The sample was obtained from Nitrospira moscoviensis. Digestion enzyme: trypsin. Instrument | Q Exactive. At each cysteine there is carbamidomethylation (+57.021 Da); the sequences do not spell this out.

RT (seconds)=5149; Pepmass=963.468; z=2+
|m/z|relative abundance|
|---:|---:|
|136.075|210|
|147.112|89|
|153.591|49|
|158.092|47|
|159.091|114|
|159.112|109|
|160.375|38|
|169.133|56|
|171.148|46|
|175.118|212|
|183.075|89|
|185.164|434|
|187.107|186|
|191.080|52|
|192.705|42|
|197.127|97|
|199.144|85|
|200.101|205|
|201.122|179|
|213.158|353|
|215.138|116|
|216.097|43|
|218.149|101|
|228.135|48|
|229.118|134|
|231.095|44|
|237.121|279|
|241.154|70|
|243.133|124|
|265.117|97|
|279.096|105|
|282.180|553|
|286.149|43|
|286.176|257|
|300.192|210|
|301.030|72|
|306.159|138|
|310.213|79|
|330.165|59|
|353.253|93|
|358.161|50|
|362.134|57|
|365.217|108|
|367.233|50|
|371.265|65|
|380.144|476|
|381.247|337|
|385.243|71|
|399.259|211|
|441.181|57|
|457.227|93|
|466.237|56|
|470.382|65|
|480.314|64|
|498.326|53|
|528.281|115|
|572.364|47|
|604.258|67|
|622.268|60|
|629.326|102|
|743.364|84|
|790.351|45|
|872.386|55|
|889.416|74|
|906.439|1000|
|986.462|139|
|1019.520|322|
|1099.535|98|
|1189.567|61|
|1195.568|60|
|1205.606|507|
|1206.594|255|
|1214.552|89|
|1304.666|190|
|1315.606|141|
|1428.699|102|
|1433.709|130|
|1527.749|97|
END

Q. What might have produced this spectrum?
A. TYDIEVWLPSQQQYR
Confidence: firm, 99%

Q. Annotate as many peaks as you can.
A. 906.44 = y_7; 1205.61 = y_9; 380.14 = b_3; 1019.52 = y_8; 237.12 = a_2; 175.12 = y_1; 136.08 = imm. Y; 1304.67 = y_10; 1315.61 = b_11-NH3; 1433.71 = y_11; 159.09 = imm. W; 1099.54 = b_9-H2O; 265.12 = b_2; 457.23 = internal DIEV; 604.26 = b_5-H2O; 622.27 = b_5; 362.13 = b_3-H2O; 466.24 = y_3; 358.16 = internal DIE; 158.09 = y_1-NH3
Apparently also in the isolation window: VISVVITDLNENTYFAK/2 at m/z 963.51, with 147.11 = y_1; 213.16 = b_2; 218.15 = y_2; 300.19 = b_3; 365.22 = y_3; 399.26 = b_4; 498.33 = b_5; 528.28 = y_4; 629.33 = y_5; 743.36 = y_6; 1428.70 = y_12